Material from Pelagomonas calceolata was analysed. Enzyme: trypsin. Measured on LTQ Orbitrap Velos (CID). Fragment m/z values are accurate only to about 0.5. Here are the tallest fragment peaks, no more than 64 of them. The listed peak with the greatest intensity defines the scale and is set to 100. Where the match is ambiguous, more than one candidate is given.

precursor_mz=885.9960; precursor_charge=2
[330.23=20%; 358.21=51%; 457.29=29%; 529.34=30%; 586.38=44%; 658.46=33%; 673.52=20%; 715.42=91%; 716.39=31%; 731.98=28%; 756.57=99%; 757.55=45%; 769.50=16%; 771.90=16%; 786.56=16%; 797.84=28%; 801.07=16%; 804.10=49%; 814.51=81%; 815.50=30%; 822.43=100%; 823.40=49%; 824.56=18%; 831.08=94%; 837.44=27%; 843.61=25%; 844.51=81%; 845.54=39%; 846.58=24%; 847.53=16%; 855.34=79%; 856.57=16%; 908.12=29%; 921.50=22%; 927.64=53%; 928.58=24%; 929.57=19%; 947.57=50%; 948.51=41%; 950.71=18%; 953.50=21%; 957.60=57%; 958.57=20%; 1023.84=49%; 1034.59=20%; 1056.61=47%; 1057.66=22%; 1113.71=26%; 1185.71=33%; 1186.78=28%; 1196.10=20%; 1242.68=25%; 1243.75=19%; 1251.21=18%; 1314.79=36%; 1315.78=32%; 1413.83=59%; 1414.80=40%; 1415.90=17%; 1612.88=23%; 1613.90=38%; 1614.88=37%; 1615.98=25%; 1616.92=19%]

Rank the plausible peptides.
(tmt)-QVEEVIGEEVAALR - confident

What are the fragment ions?
715.42 b4, 844.51 y8, 814.51 b5, 1413.83 y13, 957.60 y9, 927.64 b6, 358.21 b1, 1056.61 y10, 586.38 b3, 1414.80 y13 13C, 845.54 y8 13C, 1314.79 y12, 1185.71 y11, 658.46 y6, 1315.78 y12 13C, 716.39 b4 13C, 815.50 b5 13C, 529.34 y5, 457.29 b2, 1186.78 y11 13C, 1113.71 b8, 1242.68 b9, 928.58 b6 13C, 1057.66 y10 13C, 330.23 a1, 958.57 y9 13C, 1243.75 b9 13C, 769.50 y7-H2O, 786.56 a5

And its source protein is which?
Uncharacterized protein (PCAL00307_LOCUS336, A0A7S4E2A8), residues 101 to 114.

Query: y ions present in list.
y5, y6, y8, y9, y10, y11, y12 and y13.

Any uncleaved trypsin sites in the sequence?
Count: 0.